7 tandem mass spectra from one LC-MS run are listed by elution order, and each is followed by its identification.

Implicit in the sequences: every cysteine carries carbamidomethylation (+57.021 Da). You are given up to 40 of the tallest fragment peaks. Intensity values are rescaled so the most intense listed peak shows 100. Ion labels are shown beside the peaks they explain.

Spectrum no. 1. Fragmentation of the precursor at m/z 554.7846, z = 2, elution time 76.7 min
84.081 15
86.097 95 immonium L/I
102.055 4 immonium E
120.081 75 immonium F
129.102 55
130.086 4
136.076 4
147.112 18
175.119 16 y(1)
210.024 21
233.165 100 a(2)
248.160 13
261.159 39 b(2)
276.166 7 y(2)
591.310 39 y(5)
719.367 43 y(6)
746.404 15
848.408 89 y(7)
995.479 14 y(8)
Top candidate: LFEQSEVTR (confidence 99%)
Chemical formula: C48H77N13O17
Source protein: Oxidoreductase (PP_5273, Q88CA8)
Protein positions: 205-213

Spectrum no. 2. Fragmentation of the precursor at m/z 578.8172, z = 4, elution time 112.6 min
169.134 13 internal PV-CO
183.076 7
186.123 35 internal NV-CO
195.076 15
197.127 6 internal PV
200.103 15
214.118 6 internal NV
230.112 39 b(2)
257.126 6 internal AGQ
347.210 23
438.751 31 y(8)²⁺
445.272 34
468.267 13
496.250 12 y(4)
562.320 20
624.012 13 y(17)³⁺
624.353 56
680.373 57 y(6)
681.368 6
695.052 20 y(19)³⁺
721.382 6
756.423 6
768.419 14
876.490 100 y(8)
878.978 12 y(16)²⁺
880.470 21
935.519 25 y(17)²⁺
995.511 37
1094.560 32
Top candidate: TQNVLNERPAGQKPVALSSFR (confidence 90%)
Chemical formula: C100H166N32O31
Source protein: Glycosyl transferase, group 2 family protein (PP_1792, Q88LY4)
Protein positions: 2-22

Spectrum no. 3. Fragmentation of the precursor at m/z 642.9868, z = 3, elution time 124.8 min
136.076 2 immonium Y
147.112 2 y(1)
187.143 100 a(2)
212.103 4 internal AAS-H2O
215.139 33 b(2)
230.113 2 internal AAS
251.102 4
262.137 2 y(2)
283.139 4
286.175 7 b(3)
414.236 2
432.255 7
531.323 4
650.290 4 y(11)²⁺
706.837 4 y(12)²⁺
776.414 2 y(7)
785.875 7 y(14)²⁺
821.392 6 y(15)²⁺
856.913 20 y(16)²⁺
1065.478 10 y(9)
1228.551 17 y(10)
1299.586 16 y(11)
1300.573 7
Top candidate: TLAASALAYCEGKESLDK (confidence 99%)
Chemical formula: C82H135N21O30S
Source protein: Imelysin-like domain-containing protein (PP_0909, Q88PE1)
Protein positions: 50-67

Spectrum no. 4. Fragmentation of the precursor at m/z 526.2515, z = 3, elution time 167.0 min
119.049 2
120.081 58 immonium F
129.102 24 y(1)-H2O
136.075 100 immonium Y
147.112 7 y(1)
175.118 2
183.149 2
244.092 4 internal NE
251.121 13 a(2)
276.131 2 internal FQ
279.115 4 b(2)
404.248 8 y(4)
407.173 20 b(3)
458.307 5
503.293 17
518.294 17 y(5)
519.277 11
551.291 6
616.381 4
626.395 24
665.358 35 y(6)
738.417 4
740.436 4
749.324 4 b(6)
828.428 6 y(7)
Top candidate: MFQVNEYFNGTVK (confidence 99%)
Chemical formula: C72H105N17O21S
Source protein: Pyrimidine/purine nucleoside phosphorylase (ppnP, Q88F51)
Protein positions: 1-13

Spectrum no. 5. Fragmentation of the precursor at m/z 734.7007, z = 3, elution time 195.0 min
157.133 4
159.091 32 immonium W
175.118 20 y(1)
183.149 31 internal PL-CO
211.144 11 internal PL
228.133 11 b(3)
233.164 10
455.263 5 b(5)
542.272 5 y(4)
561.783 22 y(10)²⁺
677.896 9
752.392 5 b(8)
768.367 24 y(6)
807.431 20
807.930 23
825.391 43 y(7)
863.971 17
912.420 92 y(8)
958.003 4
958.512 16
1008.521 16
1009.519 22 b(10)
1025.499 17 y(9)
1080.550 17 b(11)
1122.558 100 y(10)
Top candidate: VAGVQPEAWAAPLSGPEFGYR (confidence 98%)
Chemical formula: C102H148N26O29
Source protein: 23S rRNA (uracil(1939)-C(5))-methyltransferase RlmD (rlmD, Q88MB9)
Protein positions: 127-147

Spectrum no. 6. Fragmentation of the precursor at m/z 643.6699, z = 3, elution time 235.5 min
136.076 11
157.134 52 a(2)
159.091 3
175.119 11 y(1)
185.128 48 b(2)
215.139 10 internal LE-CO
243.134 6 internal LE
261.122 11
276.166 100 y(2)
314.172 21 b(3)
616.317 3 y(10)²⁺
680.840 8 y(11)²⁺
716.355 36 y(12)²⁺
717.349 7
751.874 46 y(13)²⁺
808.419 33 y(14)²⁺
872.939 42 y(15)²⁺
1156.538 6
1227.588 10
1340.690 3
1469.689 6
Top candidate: ALELAAEVEEVLRDDTR (confidence 99%)
Chemical formula: C81H137N23O31
Source protein: Bis(5'-nucleosyl)-tetraphosphatase, symmetrical (apaH, Q88QT8)
Protein positions: 132-148

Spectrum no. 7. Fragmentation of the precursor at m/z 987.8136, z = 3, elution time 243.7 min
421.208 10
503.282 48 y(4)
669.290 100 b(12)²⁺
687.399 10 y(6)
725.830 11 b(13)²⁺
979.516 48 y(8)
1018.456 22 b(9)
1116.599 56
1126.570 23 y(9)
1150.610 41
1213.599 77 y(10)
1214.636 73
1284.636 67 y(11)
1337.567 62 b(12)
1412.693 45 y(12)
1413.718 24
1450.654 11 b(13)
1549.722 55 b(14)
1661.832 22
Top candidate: FEADARQEAFGDLVQASFYEAIVEQK (confidence 90%)
Chemical formula: C133H197N33O44
Source protein: Trigger factor (tig, Q88KJ1)
Protein positions: 58-83

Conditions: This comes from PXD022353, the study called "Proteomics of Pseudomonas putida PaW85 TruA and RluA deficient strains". Taxonomy: Pseudomonas putida KT2440. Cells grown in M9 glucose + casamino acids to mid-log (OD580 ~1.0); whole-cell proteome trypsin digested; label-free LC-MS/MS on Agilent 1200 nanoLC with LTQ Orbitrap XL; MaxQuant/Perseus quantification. The sample: strain: PaW85 (KT2440 isogenic); material: whole cells; genotype: wild type; medium: M9 glucose + casamino acids; time: mid-log phase. Proteins were cut into peptides with trypsin. Data acquired on LTQ Orbitrap XL.